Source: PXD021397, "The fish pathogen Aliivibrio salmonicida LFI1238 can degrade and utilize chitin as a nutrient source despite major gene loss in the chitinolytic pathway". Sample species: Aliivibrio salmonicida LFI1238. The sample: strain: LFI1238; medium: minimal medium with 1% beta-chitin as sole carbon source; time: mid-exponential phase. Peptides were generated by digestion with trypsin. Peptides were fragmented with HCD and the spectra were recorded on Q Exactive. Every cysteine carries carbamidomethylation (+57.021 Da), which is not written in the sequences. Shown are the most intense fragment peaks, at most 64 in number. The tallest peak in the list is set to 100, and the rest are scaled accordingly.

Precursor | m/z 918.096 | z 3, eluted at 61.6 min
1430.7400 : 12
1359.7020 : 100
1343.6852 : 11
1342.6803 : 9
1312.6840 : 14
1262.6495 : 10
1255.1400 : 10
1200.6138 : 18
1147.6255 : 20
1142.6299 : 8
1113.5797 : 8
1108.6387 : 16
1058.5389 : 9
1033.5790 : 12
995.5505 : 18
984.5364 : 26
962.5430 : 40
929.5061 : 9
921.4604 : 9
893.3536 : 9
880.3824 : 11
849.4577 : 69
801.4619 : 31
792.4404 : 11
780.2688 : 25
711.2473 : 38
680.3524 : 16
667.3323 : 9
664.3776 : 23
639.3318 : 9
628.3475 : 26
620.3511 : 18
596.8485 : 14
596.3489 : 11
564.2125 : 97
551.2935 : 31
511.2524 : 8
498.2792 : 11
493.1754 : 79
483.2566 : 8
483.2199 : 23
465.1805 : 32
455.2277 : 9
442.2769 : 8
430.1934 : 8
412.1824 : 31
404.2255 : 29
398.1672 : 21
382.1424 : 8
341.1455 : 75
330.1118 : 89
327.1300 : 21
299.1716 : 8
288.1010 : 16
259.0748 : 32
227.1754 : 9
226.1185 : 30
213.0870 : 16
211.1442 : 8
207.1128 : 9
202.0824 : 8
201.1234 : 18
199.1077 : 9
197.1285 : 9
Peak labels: {"1359.7020": "y12", "564.2125": "b5", "330.1118": "b3", "493.1754": "b4", "341.1455": "internal PQD", "849.4577": "y7", "962.5430": "y8", "711.2473": "b6", "465.1805": "a4", "259.0748": "b2", "551.2935": "y4", "412.1824": "internal PQDA", "226.1185": "internal PQ", "404.2255": "y3", "780.2688": "b7-H2O", "483.2199": "internal PQDAA", "664.3776": "y5", "327.1300": "internal PDN", "398.1672": "internal APDN", "1147.6255": "y10", "201.1234": "internal SL", "680.3524": "y12++", "213.0870": "internal PD", "1033.5790": "y9", "1430.7400": "y13", "792.4404": "y6", "1343.6852": "y12-NH3 13C", "1262.6495": "y11", "1342.6803": "y12-NH3", "893.3536": "b8-H2O", "921.4604": "y17++", "382.1424": "internal M(+15.99)AY", "211.1442": "internal LP", "299.1716": "internal NAL", "511.2524": "internal PDNAL"}
Proposed peptides:
#1 (-17.03)-QM(+15.99)AYAM(+15.99)SLPQDAAPDNALGQLFTQR	secure
Modifications: cyclisation to pyroglutamate on the N-terminus, oxidation on M2 and oxidation on M6
Monoisotopic mass: 2751.2633 Da
Cleavages seen: 17 of 24
Protein: Lipoprotein (VSAL_I1975, B6EH78)
Location: 179-203
Observed mass: 2751.266 Da